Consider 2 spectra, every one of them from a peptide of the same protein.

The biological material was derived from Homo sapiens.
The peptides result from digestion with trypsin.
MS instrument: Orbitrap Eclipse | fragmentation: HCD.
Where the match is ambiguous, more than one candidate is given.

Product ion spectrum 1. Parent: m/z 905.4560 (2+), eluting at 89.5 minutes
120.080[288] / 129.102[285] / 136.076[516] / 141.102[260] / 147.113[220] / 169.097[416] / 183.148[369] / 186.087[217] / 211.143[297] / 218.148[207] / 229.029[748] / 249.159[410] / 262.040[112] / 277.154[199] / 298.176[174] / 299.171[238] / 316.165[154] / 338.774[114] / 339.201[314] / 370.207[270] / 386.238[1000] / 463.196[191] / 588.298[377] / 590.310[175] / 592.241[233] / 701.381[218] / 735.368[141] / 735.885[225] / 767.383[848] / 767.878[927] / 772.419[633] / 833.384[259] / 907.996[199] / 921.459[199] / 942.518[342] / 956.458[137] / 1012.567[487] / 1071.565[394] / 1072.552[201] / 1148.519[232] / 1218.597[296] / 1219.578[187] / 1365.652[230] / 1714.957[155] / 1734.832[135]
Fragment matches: {"386.238": "y4", "767.878": "y15(2+) 13C", "767.383": "y15(2+)", "772.419": "y8", "136.076": "Y immonium", "169.097": "internal PA", "249.159": "a2", "1071.565": "y11", "588.298": "y6", "942.518": "y10", "1218.597": "y12", "120.080": "F immonium", "129.102": "y1-18", "141.102": "internal PA-28", "592.241": "internal PAFM(ox)E", "1365.652": "y13", "147.113": "y1", "701.381": "y7", "218.148": "y2", "277.154": "b2", "463.196": "internal PAFM(ox)", "316.165": "internal PAF"}
Rank 1: LYPAFM(ox)EGIALSDPAAK, probability 99%

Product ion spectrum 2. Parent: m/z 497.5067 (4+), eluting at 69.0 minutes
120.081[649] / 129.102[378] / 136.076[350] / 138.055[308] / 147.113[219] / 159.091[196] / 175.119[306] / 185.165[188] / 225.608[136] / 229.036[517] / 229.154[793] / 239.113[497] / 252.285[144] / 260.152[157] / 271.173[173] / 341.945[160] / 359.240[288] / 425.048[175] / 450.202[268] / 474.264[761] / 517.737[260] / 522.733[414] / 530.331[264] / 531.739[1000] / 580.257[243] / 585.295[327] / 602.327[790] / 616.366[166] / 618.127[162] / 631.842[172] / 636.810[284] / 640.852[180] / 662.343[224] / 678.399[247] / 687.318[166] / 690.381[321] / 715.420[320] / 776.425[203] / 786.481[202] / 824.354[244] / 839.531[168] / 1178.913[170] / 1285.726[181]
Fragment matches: {"531.739": "b9(2+)", "602.327": "y5", "474.264": "y4", "239.113": "b2", "522.733": "b9-18(2+)", "136.076": "Y immonium", "585.295": "y5-17", "715.420": "y6", "175.119": "y1", "359.240": "y3", "636.810": "b11(2+)", "450.202": "b8(2+)", "580.257": "b10(2+)", "271.173": "y2-17", "687.318": "b6"}
Rank 1: HTPVDHPDYPLLQDALR, probability 99%

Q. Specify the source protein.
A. Active breakpoint cluster region-related protein (ABR, Q12979).

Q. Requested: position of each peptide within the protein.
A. HTPVDHPDYPLLQDALR (256-272), LYPAFMEGIALSDPAAK (737-753).

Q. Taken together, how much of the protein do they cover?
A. 34 of the 859 residues, or 4%.